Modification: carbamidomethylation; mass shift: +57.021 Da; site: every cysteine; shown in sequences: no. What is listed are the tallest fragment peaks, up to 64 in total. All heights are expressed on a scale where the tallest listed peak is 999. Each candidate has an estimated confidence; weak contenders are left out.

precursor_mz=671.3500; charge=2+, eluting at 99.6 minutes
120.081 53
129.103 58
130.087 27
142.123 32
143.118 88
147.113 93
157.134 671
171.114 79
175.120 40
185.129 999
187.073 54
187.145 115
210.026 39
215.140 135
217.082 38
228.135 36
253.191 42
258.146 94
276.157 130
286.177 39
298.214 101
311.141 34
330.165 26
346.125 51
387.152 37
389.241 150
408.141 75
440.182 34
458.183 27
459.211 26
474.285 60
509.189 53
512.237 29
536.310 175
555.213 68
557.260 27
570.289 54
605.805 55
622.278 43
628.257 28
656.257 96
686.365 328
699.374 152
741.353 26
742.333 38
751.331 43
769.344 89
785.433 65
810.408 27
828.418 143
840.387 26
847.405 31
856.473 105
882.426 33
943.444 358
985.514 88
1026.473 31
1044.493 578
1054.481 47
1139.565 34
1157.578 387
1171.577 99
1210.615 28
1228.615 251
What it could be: {"IALTDEYFIEK": 0.99}
Modified residues: none
Theoretical neutral mass: 1340.6864 Da
Mass error: -0.7 ppm
Matched intensity: 75%
Backbone bonds with an ion: 10 of 10
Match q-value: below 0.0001
Observed mass: 1340.685 Da
Marked peaks: {"immonium F": 120.081, "y(1)-H2O": 129.103, "y(1)-NH3": 130.087, "y(1)": 147.113, "a(2)": 157.134, "b(2)": 185.129, "internal-LT-CO": 187.145, "internal-LT": 215.140, "internal-TD": 217.082, "y(2)-H2O": 258.146, "y(2)": 276.157, "internal-ALT": 286.177, "b(3)": 298.214, "internal-YF": 311.141, "internal-LTD": 330.165, "internal-TDE": 346.125, "y(3)": 389.241, "internal-DEY": 408.141, "internal-EYF": 440.182, "internal-LTDE": 459.211, "internal-TDEY": 509.189, "y(4)": 536.310, "internal-DEYF": 555.213, "y(9)-H2O++": 570.289, "y(10)-H2O++": 605.805, "y(5)": 699.374, "y(6)-H2O": 810.408, "y(6)": 828.418, "y(7)": 943.444, "y(8)-H2O": 1026.473, "y(8)": 1044.493, "y(9)-H2O": 1139.565, "y(9)": 1157.578, "y(10)-H2O": 1210.615, "y(10)": 1228.615}

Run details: The protease here was trypsin. For these measurements the instrument was Q Exactive.